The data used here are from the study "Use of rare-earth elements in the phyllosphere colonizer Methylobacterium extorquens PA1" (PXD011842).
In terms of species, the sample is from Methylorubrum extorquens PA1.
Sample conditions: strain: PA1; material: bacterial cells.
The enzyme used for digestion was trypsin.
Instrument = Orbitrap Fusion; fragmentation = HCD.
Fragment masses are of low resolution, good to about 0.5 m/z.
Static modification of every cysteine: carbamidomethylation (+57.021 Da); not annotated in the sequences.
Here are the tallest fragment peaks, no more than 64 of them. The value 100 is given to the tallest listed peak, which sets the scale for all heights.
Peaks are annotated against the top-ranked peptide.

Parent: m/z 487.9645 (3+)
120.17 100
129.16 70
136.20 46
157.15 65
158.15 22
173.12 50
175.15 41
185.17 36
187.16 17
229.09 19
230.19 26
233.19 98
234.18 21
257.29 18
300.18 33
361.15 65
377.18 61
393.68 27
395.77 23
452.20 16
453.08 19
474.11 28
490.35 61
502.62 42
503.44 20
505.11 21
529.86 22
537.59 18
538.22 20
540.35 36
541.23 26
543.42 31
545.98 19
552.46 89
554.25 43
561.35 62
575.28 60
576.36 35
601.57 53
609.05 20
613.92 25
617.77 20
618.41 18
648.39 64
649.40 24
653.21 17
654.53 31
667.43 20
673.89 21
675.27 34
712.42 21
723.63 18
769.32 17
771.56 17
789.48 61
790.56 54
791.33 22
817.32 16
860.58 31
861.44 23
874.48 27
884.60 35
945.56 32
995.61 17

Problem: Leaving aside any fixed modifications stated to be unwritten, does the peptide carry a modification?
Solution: No, nothing to report.

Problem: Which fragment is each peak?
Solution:
175.15 → y1
377.18 → y3
490.35 → y4
561.35 → y5
648.39 → y6
945.56 → y9
537.59 → y10++
601.57 → y11++
543.42 → b10++
157.15 → y1-H2O
233.19 → a2
120.17 → immonium F
649.40 → y6 iso1

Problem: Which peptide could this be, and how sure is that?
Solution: FLKKPSLSALTTR 0.99

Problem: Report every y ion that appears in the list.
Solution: y1, y3, y4, y5, y6, y9, y10 and y11.

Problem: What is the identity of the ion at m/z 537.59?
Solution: What appears at m/z 537.59 is y10++, namely the last 10 residues (KPSLSALTTR), charge 2+.

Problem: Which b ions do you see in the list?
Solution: b10.